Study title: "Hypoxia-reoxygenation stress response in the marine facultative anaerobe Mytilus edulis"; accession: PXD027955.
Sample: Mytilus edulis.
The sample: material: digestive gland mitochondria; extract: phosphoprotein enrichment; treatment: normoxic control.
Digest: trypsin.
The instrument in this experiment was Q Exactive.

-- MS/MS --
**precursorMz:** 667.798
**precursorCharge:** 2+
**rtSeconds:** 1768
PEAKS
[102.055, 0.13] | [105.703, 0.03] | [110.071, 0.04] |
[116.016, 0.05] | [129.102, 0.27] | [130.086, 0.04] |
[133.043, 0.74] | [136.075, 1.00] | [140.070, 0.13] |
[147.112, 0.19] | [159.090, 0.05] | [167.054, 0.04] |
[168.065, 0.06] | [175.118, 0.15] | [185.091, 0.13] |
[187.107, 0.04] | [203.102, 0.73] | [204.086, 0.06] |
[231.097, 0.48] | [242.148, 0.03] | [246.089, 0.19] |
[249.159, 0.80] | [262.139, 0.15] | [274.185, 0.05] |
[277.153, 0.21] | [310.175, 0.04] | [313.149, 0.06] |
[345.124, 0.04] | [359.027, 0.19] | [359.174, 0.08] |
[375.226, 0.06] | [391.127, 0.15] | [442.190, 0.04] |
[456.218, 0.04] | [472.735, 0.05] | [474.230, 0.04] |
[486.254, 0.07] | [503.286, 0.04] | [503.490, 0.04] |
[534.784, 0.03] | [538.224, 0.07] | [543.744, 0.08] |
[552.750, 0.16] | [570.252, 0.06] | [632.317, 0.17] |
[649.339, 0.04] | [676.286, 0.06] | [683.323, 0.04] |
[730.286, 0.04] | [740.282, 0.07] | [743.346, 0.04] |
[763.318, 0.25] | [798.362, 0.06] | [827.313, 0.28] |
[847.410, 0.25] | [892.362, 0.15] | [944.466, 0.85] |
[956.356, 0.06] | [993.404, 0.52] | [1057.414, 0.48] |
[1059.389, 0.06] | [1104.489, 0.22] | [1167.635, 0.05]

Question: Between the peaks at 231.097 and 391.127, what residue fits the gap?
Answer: Measured gap 160.030 versus residue mass 160.031: a match to cysteine (C) with carbamidomethylation.

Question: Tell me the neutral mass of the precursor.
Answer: Neutral mass: 1333.581 Da; formula: (m/z − 1.00728) × 2.

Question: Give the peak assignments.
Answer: y8 944.47; Imm-C(cam) 133.04; a2 203.10; b2 231.10; y1-18 129.10; y7 847.41; y9 1104.49; y1 147.11; y5 632.32; y9(2+) 552.75; b3 391.13; y2 262.14; Imm-E 102.06; y9-18(2+) 543.74; y4-17 486.25; internal PSQEQ 570.25; internal PSQ 313.15; y3 375.23; y8(2+) 472.74; internal PSQE 442.19; y4 503.29; internal C(cam)PS 345.12; y6-17 743.35; y1-17 130.09

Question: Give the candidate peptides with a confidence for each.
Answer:
- TEC(cam)PSQEQLDK | 99%

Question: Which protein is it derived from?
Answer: Acyltransferase (MEDL_33992, A0A8S3SR36), residues 336 to 346.

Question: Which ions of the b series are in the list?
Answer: b2 and b3.